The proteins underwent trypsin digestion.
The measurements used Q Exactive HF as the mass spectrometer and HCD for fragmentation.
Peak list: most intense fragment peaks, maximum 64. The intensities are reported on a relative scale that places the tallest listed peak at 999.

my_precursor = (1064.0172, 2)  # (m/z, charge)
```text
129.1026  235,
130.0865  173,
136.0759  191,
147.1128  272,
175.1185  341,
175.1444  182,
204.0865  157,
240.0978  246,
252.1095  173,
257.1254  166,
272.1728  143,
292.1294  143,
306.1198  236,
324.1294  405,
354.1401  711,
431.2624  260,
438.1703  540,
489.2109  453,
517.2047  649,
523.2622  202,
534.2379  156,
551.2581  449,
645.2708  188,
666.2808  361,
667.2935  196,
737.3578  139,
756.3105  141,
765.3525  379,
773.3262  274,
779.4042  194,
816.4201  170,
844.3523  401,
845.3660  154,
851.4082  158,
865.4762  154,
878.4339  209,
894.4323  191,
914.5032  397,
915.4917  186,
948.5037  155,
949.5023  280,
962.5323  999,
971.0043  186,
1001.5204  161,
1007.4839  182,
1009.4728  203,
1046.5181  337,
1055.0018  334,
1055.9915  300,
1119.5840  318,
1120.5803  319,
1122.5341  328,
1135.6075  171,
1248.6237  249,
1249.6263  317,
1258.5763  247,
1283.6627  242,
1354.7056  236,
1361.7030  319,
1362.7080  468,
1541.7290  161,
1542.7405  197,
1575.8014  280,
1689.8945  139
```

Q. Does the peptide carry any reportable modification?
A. Yes, the peptide bears cyclisation to pyroglutamate on the N-terminus.

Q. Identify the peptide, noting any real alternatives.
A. [Gln->pyro-Glu]-QQNYQQASSFPPHEELLK
Confidence in the match: 99%

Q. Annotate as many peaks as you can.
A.
mz,ion
147.1128,y1
865.4762,y7
962.5323,y8
1283.6627,y11
1354.7056,y12
240.0978,b2
354.1401,b3
517.2047,b4
773.3262,b6
844.3523,b7
129.1026,y1-H2O
130.0865,y1-NH3
878.4339,y15-H2O++
489.2109,a4
1055.0018,precursor-H2O++
136.0759,immonium Y

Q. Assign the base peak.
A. The annotation at m/z 962.5323 is y8, which stands for the last 8 residues (PPHEELLK), charge 1+.

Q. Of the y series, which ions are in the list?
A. y1, y7, y8, y11 and y12.